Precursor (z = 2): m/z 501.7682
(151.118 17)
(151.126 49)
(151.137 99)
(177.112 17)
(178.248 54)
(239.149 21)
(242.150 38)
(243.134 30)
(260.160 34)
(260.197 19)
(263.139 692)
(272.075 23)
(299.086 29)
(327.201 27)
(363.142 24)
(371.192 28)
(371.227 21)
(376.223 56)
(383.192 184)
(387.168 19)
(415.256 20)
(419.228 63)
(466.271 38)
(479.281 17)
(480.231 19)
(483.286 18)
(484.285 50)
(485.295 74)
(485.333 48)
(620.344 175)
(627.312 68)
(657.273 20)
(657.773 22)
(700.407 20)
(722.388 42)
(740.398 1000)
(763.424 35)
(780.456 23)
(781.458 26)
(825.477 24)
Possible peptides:
  SPPTPFLPF - 0.90
Calculated mass: 1001.5222 Da
Matched intensity: 68%
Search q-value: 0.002
Protein match: Dr1-associated corepressor (DRAP1, Q14919)
Neutral mass: 1001.522 Da
Annotated peaks:
m/z 263.139: y2
m/z 376.223: y3
m/z 620.344: y5
m/z 383.192: b4
m/z 627.312: b6
m/z 740.398: b7
m/z 722.388: b7-H2O

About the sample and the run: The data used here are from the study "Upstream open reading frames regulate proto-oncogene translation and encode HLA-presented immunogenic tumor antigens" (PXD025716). Material from Homo sapiens was analysed. Experimental condition: material: CD34-enriched hematopoietic progenitor cells from mobilized blood; clinical group: benign (no hematological malignancy); extract: HLA class I peptides (W6/32 immunoaffinity); method: nano-LC-MS/MS, Orbitrap Fusion Lumos, CID, positive. Prep note: protease digestion skipped. Spectra were acquired by CID fragmentation.